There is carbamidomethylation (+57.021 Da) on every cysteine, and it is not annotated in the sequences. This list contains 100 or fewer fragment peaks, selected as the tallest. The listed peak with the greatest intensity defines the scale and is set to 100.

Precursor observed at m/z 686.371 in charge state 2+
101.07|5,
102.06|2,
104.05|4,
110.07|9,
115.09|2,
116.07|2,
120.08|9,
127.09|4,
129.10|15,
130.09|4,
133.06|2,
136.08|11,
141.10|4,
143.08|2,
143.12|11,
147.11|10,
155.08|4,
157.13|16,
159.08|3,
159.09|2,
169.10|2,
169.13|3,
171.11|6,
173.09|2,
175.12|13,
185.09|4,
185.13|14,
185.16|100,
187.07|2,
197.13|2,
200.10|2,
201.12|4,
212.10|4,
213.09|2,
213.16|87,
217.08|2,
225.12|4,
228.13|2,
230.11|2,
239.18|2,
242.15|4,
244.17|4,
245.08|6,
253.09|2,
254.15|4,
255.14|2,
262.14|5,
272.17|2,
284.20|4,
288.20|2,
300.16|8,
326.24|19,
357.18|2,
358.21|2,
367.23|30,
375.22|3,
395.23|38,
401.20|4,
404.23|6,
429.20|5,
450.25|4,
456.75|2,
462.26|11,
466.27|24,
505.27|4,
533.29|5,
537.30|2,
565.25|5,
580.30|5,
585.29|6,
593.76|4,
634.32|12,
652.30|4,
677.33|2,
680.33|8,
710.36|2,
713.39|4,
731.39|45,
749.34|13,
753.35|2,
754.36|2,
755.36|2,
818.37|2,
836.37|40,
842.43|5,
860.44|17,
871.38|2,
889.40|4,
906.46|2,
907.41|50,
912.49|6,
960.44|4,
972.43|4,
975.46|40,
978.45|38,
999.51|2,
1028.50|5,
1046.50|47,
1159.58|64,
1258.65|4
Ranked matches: {"IVLADEPTASLDK": 0.99}
Theoretical neutral mass: 1370.7293 Da
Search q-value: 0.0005
Stretches of unproven order: P7-T8
Ions assigned:
mz,ion
102.06,imm(E)
129.10,y(1)-H2O
130.09,y(1)-NH3
147.11,y(1)
155.08,int(TA-H2O)
157.13,int(LA-CO)
159.08,int(AS)
173.09,int(TA)
185.13,int(LA)
185.16,a(2)
187.07,int(AD)
201.12,int(SL)
213.16,b(2)
217.08,int(DE-CO)
245.08,int(DE)
262.14,y(2)
284.20,int(VLA)
300.16,int(LAD)
326.24,b(3)
357.18,int(PTAS)
375.22,y(3)
429.20,int(LADE)
462.26,y(4)
533.29,y(5)
580.30,y(11)^2
585.29,int(PTASLD)
713.39,y(7)-H2O
731.39,y(7)
842.43,y(8)-H2O
860.44,y(8)
975.46,y(9)
1046.50,y(10)
1159.58,y(11)
1258.65,y(12)

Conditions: The specimen is from Methylocystis hydrogenophila. Conditions of this sample: strain: SC2; material: cells. The digesting enzyme was trypsin. The instrument used was Q Exactive.